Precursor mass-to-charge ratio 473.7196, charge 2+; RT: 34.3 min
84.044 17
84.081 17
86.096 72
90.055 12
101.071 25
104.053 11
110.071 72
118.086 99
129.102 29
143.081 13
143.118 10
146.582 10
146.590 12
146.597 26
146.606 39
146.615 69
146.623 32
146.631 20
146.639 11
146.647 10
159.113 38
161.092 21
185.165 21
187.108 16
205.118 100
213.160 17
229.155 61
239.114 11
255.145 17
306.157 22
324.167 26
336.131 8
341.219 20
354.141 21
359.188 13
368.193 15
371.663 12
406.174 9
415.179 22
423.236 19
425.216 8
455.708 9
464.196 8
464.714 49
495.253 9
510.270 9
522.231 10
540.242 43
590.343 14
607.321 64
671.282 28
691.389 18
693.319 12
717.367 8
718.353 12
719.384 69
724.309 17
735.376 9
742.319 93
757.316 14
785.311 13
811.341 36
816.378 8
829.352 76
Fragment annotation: 205.118 (y2); 118.086 (y1); 742.319 (b7); 829.352 (b8); 110.071 (Imm-H); 464.714 (parent-H2O^2); 540.242 (b5); 159.113 (a2); 811.341 (b8-H2O); 671.282 (b6); 324.167 (b3); 306.157 (b3-H2O); 415.179 (b8^2); 354.141 (int. HTD); 724.309 (b7-H2O); 187.108 (b2); 371.663 (b7^2); 239.114 (int. HT); 104.053 (Imm-M); 406.174 (b8-H2O^2); 336.131 (int. HTD-H2O); 425.216 (b4)
Peptide: SVHTDMASV - 0.99
PTMs: none; Precursor mass error: +2.2 ppm; Share of listed intensity explained: 47%; Backbone bonds with an ion: 7 of 8; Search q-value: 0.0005; Protein's organism: Homo sapiens
Another precursor seems to contribute: IVQPSPAHV [z=2] - 213.160 (b2); 255.145 (y2); 341.219 (b3); 423.236 (y4); 510.270 (y5); 607.321 (y6); 735.376 (y7)

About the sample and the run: organism=Homo sapiens. Sample details: run type: fraction series; strain: SK-N-MC expressing HLA-A*02:01; material: cells; health: Ewing sarcoma; treatment: interferon gamma; dose: 100 IU/mL; time: 24 h; extract: HLA class I peptides (bb7.2 immunoprecipitation); fraction: 2. Protease: none. The spectra come from Orbitrap Fusion, and fragmentation was by HCD.